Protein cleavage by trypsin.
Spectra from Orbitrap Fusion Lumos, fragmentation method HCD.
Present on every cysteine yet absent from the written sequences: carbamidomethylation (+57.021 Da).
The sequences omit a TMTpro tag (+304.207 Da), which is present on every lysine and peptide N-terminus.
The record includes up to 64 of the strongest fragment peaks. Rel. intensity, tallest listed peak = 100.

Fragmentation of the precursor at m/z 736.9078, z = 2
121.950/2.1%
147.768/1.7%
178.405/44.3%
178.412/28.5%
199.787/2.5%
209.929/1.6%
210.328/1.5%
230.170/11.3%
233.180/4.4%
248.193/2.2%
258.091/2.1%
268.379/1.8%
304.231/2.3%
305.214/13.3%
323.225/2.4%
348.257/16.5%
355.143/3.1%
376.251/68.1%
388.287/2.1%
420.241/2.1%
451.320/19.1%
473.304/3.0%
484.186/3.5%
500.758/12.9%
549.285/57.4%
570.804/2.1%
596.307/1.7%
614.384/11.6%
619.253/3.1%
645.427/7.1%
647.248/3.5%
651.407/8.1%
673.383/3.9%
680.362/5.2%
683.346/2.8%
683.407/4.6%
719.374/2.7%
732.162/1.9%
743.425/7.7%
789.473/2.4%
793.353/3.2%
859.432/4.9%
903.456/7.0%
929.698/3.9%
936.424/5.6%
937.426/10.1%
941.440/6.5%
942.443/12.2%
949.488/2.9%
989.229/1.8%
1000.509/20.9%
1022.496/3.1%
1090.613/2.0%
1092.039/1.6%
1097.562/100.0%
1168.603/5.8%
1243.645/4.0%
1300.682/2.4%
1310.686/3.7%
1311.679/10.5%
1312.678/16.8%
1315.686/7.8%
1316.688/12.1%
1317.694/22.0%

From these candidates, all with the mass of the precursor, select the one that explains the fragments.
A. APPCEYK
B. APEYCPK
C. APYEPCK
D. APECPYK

A: APPCEYK. A count of matched b and y ions gives 12 for A, 8 for B, 8 for C and 10 for D.

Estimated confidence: 99%
Fragment annotation:
y1 +K 451.320
y2 +Y 614.384
y3 +E 743.425
y4 +C 903.456
y5 +P 1000.509
y5++ 500.758
y6 +P 1097.562
y6++ 549.285
b1 +A 376.251
b2 +P 473.304
b5 +PCE 859.432
b6 +Y 1022.496
a1 348.257
internal PC 258.091
internal PPC 355.143
internal PPCE 484.186
internal PPCEY 647.248
whole tag 305.214